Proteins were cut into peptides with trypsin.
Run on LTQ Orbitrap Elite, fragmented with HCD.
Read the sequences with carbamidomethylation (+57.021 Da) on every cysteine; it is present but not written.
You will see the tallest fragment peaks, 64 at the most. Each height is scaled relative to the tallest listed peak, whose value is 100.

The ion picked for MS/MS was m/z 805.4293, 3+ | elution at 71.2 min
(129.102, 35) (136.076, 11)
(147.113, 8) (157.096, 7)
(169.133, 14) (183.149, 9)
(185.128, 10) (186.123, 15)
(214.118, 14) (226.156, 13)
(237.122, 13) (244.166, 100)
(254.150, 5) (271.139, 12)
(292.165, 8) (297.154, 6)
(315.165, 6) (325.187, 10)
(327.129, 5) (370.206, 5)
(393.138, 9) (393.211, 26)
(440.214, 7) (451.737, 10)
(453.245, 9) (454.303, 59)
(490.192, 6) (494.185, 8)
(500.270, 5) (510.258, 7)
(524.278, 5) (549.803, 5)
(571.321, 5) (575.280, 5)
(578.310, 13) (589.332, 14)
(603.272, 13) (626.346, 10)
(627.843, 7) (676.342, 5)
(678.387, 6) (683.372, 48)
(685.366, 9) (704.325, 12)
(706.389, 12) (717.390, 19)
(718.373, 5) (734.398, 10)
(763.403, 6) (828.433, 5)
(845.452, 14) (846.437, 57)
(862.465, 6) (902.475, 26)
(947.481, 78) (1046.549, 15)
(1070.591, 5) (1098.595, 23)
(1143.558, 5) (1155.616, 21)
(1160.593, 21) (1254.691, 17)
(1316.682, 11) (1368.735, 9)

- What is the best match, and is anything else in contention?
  {"KYTPVQQGPVGVNVTYGGDPIPK": "99%"}

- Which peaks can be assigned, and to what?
  129.10 -> y1-H2O | 136.08 -> imm. Y | 147.11 -> y1 | 157.10 -> internal-VG | 186.12 -> internal-VN-CO | 214.12 -> internal-VN | 226.16 -> y2-H2O | 237.12 -> b4-NH3++ | 244.17 -> y2 | 254.15 -> internal-GPV | 271.14 -> internal-GVN | 292.17 -> b2 | 297.15 -> internal-NVT-H2O | 315.17 -> internal-NVT | 325.19 -> internal-PVQ | 327.13 -> internal-GGDP | 370.21 -> internal-VGVN | 393.14 -> internal-YGGD | 393.21 -> b3 | 451.74 -> b8++ | 453.25 -> internal-PVQQ | 454.30 -> y4 | 500.27 -> b9++ | 549.80 -> b10++ | 571.32 -> b5-H2O | 578.31 -> b11++ | 589.33 -> b5 | 626.35 -> y6 | 627.84 -> b12++ | 683.37 -> y7 | 717.39 -> b6 | 734.40 -> b14++ | 828.43 -> b7-NH3 | 845.45 -> b7 | 846.44 -> y8 | 902.48 -> b8 | 947.48 -> y9 | 1046.55 -> y10 | 1070.59 -> a10 | 1098.60 -> b10 | 1143.56 -> y11-NH3 | 1155.62 -> b11 | 1160.59 -> y11 | 1254.69 -> b12 | 1316.68 -> y13 | 1368.74 -> b13

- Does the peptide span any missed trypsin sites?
  1 missed: after K1.